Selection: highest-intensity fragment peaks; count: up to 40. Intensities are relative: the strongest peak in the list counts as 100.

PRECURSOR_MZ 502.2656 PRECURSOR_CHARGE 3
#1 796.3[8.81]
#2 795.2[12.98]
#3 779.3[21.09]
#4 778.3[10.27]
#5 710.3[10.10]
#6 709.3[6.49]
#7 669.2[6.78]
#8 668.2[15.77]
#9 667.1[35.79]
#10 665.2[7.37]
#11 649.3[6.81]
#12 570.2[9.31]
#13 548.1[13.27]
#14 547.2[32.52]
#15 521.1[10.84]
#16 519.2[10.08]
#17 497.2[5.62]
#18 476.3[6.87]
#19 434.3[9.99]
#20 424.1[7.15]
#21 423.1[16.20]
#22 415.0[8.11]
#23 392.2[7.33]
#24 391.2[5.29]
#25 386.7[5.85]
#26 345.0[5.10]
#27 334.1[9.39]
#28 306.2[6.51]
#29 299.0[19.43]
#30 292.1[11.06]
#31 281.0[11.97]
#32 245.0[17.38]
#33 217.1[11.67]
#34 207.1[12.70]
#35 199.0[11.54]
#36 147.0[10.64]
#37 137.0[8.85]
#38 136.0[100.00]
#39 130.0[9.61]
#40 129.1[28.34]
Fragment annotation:
- 136.0: Imm-Y
- 147.0: y1
- 292.1: b2
- 334.1: y5++
- 345.0: b3-H2O
- 423.1: y3
- 434.3: b4
- 547.2: b5
- 548.1: b5 isotope
- 570.2: y4
- 649.3: y5-H2O
- 667.1: y5
- 668.2: y5 isotope
- 710.3: b6
- 778.3: y6-NH3
- 795.2: y6
Suggested sequence: KYAALYQPFFEK
P(correct): 99%
Elemental formula: C75H105N15O18
Calculated monoisotopic mass: 1503.7762 Da
Error: -0.8 ppm
Matched intensity: 55%
Bonds covered: 8 of 11
Observed mass: 1503.775 Da
Residues the ladder does not order: K1-Y2, F10-E11

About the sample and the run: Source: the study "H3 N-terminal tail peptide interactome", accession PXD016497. Biological source: Xenopus laevis. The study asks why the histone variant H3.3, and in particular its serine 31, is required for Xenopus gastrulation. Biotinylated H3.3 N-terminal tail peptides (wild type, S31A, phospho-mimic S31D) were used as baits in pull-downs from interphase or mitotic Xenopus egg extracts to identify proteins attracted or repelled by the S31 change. Experimental condition: material: egg extract; extract: biotinylated H3.3 N-terminal tail peptide pull-down, streptavidin beads. Digest: trypsin. MS/MS on Orbitrap Fusion, fragmentation by HCD. Fragment tolerance: 0.5 m/z.